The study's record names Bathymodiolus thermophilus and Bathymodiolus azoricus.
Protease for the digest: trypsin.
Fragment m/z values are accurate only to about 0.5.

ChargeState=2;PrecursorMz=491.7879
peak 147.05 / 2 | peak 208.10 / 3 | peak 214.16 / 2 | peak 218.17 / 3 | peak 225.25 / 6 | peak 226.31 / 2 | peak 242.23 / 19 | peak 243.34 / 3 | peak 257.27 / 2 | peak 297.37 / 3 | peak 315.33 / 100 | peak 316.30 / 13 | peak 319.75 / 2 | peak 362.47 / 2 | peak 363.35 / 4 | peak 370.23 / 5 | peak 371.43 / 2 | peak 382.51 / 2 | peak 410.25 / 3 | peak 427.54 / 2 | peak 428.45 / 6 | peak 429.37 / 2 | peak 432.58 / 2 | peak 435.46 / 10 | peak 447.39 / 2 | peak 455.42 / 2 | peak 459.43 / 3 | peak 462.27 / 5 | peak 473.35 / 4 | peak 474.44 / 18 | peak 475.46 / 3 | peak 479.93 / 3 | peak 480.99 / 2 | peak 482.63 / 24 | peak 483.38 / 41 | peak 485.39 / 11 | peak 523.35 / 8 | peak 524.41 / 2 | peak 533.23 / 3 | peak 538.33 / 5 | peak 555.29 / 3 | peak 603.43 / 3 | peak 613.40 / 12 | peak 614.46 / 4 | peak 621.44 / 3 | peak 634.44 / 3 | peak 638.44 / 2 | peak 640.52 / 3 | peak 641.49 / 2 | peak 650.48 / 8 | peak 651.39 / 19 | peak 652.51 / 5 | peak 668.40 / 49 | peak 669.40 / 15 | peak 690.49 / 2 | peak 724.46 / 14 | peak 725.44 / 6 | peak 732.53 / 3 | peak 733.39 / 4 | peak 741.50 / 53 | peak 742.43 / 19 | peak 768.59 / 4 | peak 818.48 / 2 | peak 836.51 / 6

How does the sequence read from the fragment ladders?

Precursor m/z 491.7879, charge 2+, neutral mass 981.561 Da.

Start at 19.018 (water plus a proton) and follow the y series from the C-terminus:
y2 218.17: +199.15 = possibly A + K/Q
y3 315.33: +97.16 = P
y4 428.45: +113.12 = L/I
y5 485.39: +56.94 = G
y6 613.40: +128.01 = K/Q
y7 741.50: +128.10 = K/Q
From the final y ion to the whole peptide (MH+): 241.07 = possibly K/Q + L/I

b series (read from the N-terminus; start 1.007, a proton):
b2 242.23: +241.22 = possibly K/Q + L/I
b3 370.23: +128.00 = K/Q
b5 555.29: +185.06 = possibly A + N, or G + K/Q
b6 668.40: +113.11 = L/I
b8 836.51: +168.11 = possibly A + P
The gap from the last b ion to the whole peptide (MH+, less water) is 128.05, which corresponds to K/Q

Across the two ladders, b 836.51 to the complement of y 218.17: 71.10 = A

That gives (241.22 Da)(K/Q)(K/Q)GLPA(K/Q); these steps do not settle the rest. L is written for L/I.

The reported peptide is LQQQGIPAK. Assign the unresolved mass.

LQ weighs 241.143, for the gap of 241.22.
Its calculated mass is 981.561 Da, and the precursor gives 981.561.

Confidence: 99%
Explained peaks: {"y_3": 315.33, "y_7": 741.50, "b_6": 668.40, "precursor-H2O 2+": 482.63, "b_6-NH3": 651.39, "y_7 isotope": 742.43, "b_2": 242.23, "b_6 isotope": 669.40, "y_7-NH3": 724.46, "y_6": 613.40, "y_5": 485.39, "y_8 2+": 435.46, "b_6-H2O": 650.48, "b_2-NH3": 225.25, "b_8": 836.51, "y_7-NH3 isotope": 725.44, "y_4": 428.45, "b_6-NH3 isotope": 652.51, "b_3": 370.23, "b_5-NH3": 538.33, "y_6 isotope": 614.46, "b_5": 555.29, "y_2": 218.17, "a_2": 214.16, "y_4 isotope": 429.37, "b_8-H2O": 818.48}